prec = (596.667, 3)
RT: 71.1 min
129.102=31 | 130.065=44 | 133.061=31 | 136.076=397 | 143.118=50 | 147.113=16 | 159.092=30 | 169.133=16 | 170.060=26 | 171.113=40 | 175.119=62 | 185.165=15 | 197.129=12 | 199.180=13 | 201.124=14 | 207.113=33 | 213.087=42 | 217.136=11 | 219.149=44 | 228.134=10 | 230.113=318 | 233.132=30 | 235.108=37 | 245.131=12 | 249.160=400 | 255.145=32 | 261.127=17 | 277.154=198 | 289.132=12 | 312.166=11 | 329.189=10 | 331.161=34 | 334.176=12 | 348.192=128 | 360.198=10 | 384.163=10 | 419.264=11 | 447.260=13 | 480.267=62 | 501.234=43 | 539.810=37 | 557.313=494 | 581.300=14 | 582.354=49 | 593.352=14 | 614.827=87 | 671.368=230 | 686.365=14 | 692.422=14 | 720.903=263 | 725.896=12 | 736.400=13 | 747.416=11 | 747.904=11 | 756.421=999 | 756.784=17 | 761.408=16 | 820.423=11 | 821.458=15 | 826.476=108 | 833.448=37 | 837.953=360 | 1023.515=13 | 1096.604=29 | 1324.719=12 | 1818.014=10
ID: IYAVLDMRPTIVSGPR
Match probability: 99%
Calculated mass: 1786.9764 Da | Explained intensity: 76% | Cleavages seen: 9 of 15 | Source protein: ABC transporter related protein (Pden_0730, A1AZZ8) | Residues: 318-333
Ion assignments:
* 756.42 = y14^2+
* 557.31 = y10^2+
* 249.16 = a2
* 136.08 = Imm-Y
* 837.95 = y15^2+
* 720.90 = y13^2+
* 671.37 = y12^2+
* 277.15 = b2
* 348.19 = b3
* 826.48 = y8
* 614.83 = y11^2+
* 175.12 = y1
* 143.12 = int. AV-CO
* 171.11 = int. AV
* 235.11 = int. YA
* 207.11 = int. YA-CO
* 255.15 = y2-NH3
* 447.26 = b4
* 334.18 = int. YAV
* 312.17 = y3-NH3
* 419.26 = a4
* 747.42 = y14-H2O^2+
* 747.90 = y14-NH3^2+
* 329.19 = y3

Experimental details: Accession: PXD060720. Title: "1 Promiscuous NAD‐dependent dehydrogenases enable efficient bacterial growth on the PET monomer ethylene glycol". Origin (species): Paracoccus denitrificans SD1. The protease here was trypsin. Fragment spectra were generated by HCD and measured on Orbitrap Exploris 480.